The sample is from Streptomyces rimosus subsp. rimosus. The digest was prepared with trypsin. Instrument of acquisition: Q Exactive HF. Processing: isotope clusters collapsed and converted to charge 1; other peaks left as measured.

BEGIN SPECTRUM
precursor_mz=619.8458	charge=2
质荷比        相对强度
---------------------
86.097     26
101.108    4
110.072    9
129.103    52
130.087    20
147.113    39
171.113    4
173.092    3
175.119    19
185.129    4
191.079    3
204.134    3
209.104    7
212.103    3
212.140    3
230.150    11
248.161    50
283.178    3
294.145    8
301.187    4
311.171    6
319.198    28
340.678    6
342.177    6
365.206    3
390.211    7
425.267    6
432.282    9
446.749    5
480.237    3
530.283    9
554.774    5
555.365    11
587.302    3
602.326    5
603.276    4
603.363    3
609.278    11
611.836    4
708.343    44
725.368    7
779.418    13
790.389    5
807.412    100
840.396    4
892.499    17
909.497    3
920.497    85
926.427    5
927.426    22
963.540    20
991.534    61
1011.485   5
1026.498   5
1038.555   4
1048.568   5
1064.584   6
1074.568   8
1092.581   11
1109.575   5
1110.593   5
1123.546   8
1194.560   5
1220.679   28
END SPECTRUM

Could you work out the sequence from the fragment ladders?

With m/z 619.8458 and charge 2+, the precursor has a neutral mass of 1237.677 Da.

From the C-terminus, the y series, with water plus one proton (19.018) as its origin:
y1 147.113: +128.095 = K
y2 248.161: +101.048 = T
y3 319.198: +71.037 = A
y4 432.282: +113.084 = L/I
Delta (MH+ - last y): 806.40 = unidentified residues

Here is the b series, read from the N-terminus and starting from a proton (1.007):
b2 209.104: +208.097 = maybe A + H; order not shown
b3 365.206: +156.102 = R
b4 480.237: +115.031 = D
b5 609.278: +129.041 = E
b6 708.343: +99.065 = V
b7 807.412: +99.069 = V
b8 920.497: +113.085 = L/I
b9 991.534: +71.037 = A
b10 1092.581: +101.047 = T
Delta (MH+ - H2O - last b): 128.09 = K

Partial sequence: (208.097 Da)RDEVVLATK. Each L may be isoleucine.

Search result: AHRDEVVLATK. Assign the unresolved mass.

AH weighs 208.096, for the gap of 208.097.
Peptide mass: 1237.678 Da (calculated).

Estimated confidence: almost certain, 99%
Assignments:
m/z 86.097: L/I immonium
m/z 101.108: K immonium
m/z 110.072: H immonium
m/z 129.103: y(1)-H2O
m/z 130.087: y(1)-NH3
m/z 147.113: y(1)
m/z 173.092: internal-AT
m/z 185.129: internal-LA
m/z 209.104: b(2)
m/z 230.150: y(2)-H2O
m/z 248.161: y(2)
m/z 301.187: y(3)-H2O
m/z 319.198: y(3)
m/z 365.206: b(3)
m/z 432.282: y(4)
m/z 480.237: b(4)
m/z 609.278: b(5)
m/z 708.343: b(6)
m/z 779.418: a(7)
m/z 790.389: b(7)-NH3
m/z 807.412: b(7)
m/z 892.499: a(8)
m/z 920.497: b(8)
m/z 963.540: a(9)
m/z 991.534: b(9)
m/z 1064.584: a(10)
m/z 1074.568: b(10)-H2O
m/z 1092.581: b(10)